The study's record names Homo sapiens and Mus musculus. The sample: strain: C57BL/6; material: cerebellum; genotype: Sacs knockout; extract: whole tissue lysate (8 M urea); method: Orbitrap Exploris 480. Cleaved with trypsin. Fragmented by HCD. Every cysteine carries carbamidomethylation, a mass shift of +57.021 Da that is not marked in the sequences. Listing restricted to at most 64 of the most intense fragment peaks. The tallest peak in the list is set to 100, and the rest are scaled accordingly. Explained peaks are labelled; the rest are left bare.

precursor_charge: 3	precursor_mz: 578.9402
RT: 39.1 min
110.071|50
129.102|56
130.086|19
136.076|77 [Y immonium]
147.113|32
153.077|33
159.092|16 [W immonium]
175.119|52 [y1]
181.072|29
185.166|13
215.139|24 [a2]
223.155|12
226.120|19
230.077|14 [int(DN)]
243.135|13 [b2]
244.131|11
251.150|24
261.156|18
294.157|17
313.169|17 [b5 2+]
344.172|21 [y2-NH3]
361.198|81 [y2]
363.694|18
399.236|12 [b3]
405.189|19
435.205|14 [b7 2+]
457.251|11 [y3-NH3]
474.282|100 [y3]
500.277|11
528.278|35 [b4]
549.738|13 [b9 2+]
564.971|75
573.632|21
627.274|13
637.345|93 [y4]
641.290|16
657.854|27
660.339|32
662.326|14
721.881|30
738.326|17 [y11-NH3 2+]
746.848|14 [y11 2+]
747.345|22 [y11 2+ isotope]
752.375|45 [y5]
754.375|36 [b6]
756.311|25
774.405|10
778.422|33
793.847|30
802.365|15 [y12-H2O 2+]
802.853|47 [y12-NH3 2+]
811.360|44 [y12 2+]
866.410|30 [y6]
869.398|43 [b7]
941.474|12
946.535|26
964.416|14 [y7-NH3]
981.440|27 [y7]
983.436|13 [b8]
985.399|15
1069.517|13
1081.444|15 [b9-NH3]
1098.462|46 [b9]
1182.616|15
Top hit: IEREPEDNDYLWR (very strong, 99%)
Modified residues: none
Formula: C76H111N21O26
Theoretical neutral mass: 1733.8009 Da
Precursor mass error: -1.2 ppm
Intensity explained: 56%
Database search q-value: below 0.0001
Protein: Anion exchange protein (Slc4a4, E9Q8N8)
Residues: 1074-1086
Taxon: Mus musculus